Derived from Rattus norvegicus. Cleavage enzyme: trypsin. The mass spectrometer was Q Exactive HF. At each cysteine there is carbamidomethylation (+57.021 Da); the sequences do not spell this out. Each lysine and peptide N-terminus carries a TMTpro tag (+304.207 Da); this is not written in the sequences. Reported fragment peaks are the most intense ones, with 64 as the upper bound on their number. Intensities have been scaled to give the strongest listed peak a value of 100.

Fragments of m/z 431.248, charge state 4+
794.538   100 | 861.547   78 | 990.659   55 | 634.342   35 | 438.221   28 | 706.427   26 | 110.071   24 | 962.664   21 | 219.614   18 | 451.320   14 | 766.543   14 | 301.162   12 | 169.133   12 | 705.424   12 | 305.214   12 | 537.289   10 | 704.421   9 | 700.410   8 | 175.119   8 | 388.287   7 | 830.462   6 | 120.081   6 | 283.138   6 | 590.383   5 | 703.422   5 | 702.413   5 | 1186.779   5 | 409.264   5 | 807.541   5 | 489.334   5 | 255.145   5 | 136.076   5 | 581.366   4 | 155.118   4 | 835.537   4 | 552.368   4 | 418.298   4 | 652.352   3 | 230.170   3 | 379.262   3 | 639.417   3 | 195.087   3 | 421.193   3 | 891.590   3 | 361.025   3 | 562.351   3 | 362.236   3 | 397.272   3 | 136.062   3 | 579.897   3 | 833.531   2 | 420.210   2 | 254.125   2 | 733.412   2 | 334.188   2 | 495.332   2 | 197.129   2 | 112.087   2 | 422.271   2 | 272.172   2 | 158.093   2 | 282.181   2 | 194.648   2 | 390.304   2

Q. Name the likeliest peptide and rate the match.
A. {"GKPVPVHGS[+79.9663]R": "99%"}

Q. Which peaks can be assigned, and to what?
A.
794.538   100 b2 | 861.547   78 unknown | 990.659   55 b4 | 634.342   35 y6-H3PO4 | 438.221   28 y4-H3PO4 | 706.427   26 unknown | 110.071   24 H immonium | 962.664   21 a4 | 219.614   18 y4-H3PO4(2+) | 451.320   14 unknown | 766.543   14 a2 | 301.162   12 y3-H3PO4 | 169.133   12 PV-CO internal | 705.424   12 unknown | 305.214   12 intact tag | 537.289   10 y5-H3PO4 | 704.421   9 unknown | 700.410   8 unknown | 175.119   8 y1 | 388.287   7 unknown | 830.462   6 y8-H3PO4 | 120.081   6 unknown | 283.138   6 unknown | 590.383   5 unknown | 703.422   5 unknown | 702.413   5 unknown | 1186.779   5 b6 | 409.264   5 unknown | 807.541   5 unknown | 489.334   5 unknown | 255.145   5 unknown | 136.076   5 unknown | 581.366   4 unknown | 155.118   4 unknown | 835.537   4 unknown | 552.368   4 unknown | 418.298   4 unknown | 652.352   3 unknown | 230.170   3 unknown | 379.262   3 unknown | 639.417   3 unknown | 195.087   3 HG internal | 421.193   3 unknown | 891.590   3 b3 | 361.025   3 unknown | 562.351   3 unknown | 362.236   3 b1 | 397.272   3 unknown | 136.062   3 unknown | 579.897   3 unknown | 833.531   2 unknown | 420.210   2 unknown | 254.125   2 unknown | 733.412   2 y7-H3PO4 | 334.188   2 PVH internal | 495.332   2 unknown | 197.129   2 PV internal | 112.087   2 R-NH3 immonium | 422.271   2 unknown | 272.172   2 unknown | 158.093   2 y1-NH3 | 282.181   2 unknown | 194.648   2 unknown | 390.304   2 unknown

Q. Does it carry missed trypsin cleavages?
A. Zero.